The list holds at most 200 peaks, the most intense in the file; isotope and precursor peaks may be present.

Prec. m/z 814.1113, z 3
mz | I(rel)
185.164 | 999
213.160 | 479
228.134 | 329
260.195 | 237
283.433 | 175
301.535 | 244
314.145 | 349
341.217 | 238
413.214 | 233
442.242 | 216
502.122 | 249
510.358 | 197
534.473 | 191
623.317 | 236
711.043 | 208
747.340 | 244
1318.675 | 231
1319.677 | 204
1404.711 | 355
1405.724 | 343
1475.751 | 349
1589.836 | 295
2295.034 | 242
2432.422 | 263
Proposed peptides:
  LVGAVNAQVLASTFSQESHQLIK, 0.60
  anything else, 0.40
Annotation:
260.195  y2
1404.711  y12
1475.751  y13
213.160  b2
341.217  b4
185.164  a2
228.134  internal QV
314.145  internal NAQ
413.214  internal VNAQ
1405.724  y12 isotope

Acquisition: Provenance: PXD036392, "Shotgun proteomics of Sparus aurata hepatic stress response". Sample species: Sparus aurata. Conditions of this sample: material: liver; trial: net handling; time: 45 days. The proteins were cleaved with trypsin. Acquisition instrument: Q Exactive.